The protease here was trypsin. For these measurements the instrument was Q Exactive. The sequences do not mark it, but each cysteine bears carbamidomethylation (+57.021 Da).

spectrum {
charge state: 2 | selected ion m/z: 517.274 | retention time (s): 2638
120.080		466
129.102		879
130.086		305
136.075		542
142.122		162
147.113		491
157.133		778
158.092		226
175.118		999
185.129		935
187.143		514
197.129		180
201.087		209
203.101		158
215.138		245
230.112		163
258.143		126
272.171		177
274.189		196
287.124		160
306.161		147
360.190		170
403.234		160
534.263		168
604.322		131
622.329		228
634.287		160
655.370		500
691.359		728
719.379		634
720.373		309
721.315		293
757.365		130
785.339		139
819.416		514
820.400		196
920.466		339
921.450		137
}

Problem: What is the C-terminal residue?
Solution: Arginine (R).

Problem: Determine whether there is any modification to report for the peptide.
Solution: No, none.

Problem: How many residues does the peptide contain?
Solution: A total of 9 residues.

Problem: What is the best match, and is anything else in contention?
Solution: ITQSNAIMR
How sure: almost certain

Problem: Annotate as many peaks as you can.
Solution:
ion	m/z
y1-NH3	158.092
y1	175.118
a2	187.143
b2-H2O	197.129
b2	215.138
y2	306.161
y5	604.322
y6	691.359
y7	819.416
y8	920.466